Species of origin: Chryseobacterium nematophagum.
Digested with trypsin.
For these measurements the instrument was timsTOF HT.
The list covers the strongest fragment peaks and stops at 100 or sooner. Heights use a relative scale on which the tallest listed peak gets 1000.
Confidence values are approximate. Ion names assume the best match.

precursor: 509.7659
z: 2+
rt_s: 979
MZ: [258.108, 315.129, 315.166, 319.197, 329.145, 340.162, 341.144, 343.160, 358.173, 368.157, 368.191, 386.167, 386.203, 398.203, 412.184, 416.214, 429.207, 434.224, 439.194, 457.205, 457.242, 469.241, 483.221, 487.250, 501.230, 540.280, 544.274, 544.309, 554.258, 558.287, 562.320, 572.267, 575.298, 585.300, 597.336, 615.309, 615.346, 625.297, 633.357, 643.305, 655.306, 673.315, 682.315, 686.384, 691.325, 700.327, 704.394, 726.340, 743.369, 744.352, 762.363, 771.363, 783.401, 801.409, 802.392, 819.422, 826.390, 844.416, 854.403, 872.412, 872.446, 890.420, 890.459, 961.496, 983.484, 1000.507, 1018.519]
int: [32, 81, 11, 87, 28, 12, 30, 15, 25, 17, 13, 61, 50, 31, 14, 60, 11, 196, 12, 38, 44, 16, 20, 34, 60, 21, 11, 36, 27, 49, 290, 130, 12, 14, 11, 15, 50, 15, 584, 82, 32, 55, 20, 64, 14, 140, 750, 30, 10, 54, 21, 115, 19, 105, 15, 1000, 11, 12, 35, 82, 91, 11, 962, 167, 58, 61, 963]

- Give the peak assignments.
  319.197 y3; 434.224 y4; 562.320 y5; 633.357 y6; 704.394 y7; 819.422 y8; 890.459 y9; 961.496 y10; 315.129 b4; 386.167 b5; 457.205 b6; 585.300 b7; 700.327 b8; 771.363 b9; 872.412 b10; 416.214 y4-H2O; 544.309 y5-H2O; 615.346 y6-H2O; 686.384 y7-H2O; 801.409 y8-H2O; 802.392 y8-NH3; 872.446 y9-H2O; 368.157 b5-H2O; 439.194 b6-H2O; 682.315 b8-H2O; 854.403 b10-H2O; 358.173 a5; 429.207 a6; 743.369 a9; 844.416 a10; 1018.519 parent; 258.108 internal-AAD; 315.166 internal-AKD; 329.145 internal-AADA; 386.203 internal-DAAK

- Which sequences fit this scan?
  GAADAAKDATK [99%]

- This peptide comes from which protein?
  Entericidin EcnAB (D1631_01545, A0A3M7TBW9), residues 98 to 108.

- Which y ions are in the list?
  y3, y4, y5, y6, y7, y8, y9 and y10.

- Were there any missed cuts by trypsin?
  1; cleavage was missed after K7.

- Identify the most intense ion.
  The annotation at m/z 819.422 is y8, which stands for the last 8 residues (DAAKDATK), charge 1+.